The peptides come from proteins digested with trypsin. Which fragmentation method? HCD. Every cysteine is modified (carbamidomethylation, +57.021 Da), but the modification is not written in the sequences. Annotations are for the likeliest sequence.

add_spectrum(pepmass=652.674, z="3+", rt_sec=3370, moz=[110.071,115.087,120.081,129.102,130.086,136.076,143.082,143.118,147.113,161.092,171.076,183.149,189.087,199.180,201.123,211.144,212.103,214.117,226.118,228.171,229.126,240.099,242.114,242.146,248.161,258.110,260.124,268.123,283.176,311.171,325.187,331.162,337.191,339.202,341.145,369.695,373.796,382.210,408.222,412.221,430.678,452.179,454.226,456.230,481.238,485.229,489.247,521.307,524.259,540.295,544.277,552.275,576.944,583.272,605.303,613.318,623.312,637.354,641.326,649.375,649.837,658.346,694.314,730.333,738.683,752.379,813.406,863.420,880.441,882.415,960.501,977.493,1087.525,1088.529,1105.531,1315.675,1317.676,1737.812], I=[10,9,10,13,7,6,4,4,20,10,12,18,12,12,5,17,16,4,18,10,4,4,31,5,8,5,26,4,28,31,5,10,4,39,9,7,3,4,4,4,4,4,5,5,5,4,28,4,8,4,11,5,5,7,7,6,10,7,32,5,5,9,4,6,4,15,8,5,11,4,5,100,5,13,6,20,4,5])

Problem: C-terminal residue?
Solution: Lysine [K].

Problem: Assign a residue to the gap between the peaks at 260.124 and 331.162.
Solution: The two peaks differ by 71.038; this matches alanine (A), residue mass 71.037.

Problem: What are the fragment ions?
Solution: y1 (147.113), y2 (248.161), y5 (637.354), y6 (752.379), y7 (880.441), y8 (977.493), y8(2+) (489.247), y11 (1315.675), y11(2+) (658.346), b2 (189.087), b3 (260.124), b4 (331.162), b6 (485.229), b8 (641.326), y1-H2O (129.102), y1-NH3 (130.086), y7-NH3 (863.420), y9-H2O (1087.525), y9-NH3 (1088.529), y9-H2O(2+) (544.277), y11-NH3(2+) (649.837), b2-H2O (171.076), b3-H2O (242.114), b8-H2O (623.312), a2 (161.092), internal AA-CO (115.087), internal AA (143.082), internal PL-CO (183.149), internal PL (211.144), internal PGG (212.103), internal GGV (214.117), internal QP (226.118), internal PGGV (311.171), internal PLQ (339.202), internal PQD (341.145), internal PGGVP (408.222), internal PQDL (454.226), internal PGGVPL (521.307), internal PQDLE (583.272), imm(F) (120.081)

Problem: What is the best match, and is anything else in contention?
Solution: TSAAPGGVPLQPQDLEFTK
ID confidence: 99%

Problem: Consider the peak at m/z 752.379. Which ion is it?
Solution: m/z 752.379 corresponds to y6, i.e. the last 6 residues (DLEFTK), charge 1+.

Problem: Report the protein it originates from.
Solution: Cytochrome b-c1 complex subunit 2, mitochondrial (Uqcrc2, Q9DB77, Mus musculus), residues 24 to 42.

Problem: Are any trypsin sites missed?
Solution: No missed sites.